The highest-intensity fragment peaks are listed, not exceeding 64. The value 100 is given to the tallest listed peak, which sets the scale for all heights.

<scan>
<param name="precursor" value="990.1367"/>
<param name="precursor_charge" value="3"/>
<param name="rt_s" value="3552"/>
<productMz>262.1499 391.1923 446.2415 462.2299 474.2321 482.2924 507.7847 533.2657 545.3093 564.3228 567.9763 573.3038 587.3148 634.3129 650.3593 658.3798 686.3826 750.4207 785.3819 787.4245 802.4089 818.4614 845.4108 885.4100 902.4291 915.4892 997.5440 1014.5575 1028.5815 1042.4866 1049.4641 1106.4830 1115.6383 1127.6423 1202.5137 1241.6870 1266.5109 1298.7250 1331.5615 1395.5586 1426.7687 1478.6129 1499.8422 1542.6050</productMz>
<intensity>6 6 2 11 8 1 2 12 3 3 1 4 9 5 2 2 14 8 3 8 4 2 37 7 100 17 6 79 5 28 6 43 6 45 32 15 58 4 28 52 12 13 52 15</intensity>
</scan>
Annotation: 902.4291: y9, 1014.5575: b10, 1266.5109: y12, 1395.5586: y13, 1127.6423: b11, 1106.4830: y11, 845.4108: y8, 1202.5137: y12-CH4SO, 1331.5615: y13-CH4SO, 1042.4866: y11-CH4SO, 1241.6870: b12, 686.3826: b7, 533.2657: y5, 1426.7687: b14, 462.2299: y4, 587.3148: int PGYGVI, 787.4245: b8, 474.2321: b5, 885.4100: y9-NH3, 1049.4641: y10, 997.5440: b10-NH3, 262.1499: y2, 391.1923: y3, 634.3129: y6, 573.3038: b6, 545.3093: a6, 446.2415: a5
ID: VPGYGVITNIINGQFEC[Carbamidomethyl]GM[Oxidation]GPNTAAESR
Confidence: near certain
PTMs: carbamidomethylation on C17 and oxidation on M19; Calculated monoisotopic mass: 2967.3855 Da; Explained intensity: 82%; Cleavages seen: 19 of 27; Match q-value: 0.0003

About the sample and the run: The sample was digested using trypsin. Data acquired on Q Exactive.